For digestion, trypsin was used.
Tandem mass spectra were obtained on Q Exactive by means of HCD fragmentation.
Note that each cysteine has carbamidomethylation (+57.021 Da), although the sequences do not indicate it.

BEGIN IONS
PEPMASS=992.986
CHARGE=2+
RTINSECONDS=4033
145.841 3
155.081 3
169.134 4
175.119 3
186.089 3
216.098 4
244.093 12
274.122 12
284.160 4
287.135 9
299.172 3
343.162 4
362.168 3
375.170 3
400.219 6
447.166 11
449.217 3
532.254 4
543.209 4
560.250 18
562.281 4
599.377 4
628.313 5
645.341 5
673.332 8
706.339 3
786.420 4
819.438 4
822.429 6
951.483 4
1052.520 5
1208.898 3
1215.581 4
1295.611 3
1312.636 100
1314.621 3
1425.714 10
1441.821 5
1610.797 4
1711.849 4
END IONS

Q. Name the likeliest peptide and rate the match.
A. ICTGQIPYTEFINCIR, probability 0.99

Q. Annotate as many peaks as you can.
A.
175.119	y1
562.281	y4
822.429	y6
1052.520	y8
1215.581	y9
1312.636	y10
1425.714	y11
1610.797	y13
1711.849	y14
274.122	b2
375.170	b3
560.250	b5
673.332	b6
1295.611	y10-NH3
532.254	a5
645.341	a6
287.135	int TGQ
299.172	int GQI
362.168	int PYT
400.219	int TGQI
447.166	int CTGQ